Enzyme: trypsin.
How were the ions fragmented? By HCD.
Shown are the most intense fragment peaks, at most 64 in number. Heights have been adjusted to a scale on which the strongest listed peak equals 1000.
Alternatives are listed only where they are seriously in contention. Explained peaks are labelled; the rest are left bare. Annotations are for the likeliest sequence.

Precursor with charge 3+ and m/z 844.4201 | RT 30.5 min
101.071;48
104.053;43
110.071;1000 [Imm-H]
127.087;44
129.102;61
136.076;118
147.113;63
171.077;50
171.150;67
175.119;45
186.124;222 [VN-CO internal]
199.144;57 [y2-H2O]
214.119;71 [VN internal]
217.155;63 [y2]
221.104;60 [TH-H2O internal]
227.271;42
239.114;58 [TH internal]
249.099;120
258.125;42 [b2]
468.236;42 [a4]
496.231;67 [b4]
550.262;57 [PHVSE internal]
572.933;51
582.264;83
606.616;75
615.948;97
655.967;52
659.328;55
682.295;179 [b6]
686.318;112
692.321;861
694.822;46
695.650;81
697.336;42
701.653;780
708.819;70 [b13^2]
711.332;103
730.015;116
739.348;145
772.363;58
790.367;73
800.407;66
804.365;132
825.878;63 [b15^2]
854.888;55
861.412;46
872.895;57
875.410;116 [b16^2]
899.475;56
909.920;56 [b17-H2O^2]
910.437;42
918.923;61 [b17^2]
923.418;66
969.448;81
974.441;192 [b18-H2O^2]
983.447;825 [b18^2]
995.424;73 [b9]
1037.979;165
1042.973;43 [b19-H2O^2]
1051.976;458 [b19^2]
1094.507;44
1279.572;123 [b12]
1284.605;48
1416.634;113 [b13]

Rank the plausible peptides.
WATHGEPSEVNAHPHVSEHIVVV
Conf.: very strong, 99%

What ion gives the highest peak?
m/z 110.071 represents Imm-H, namely the immonium ion of histidine.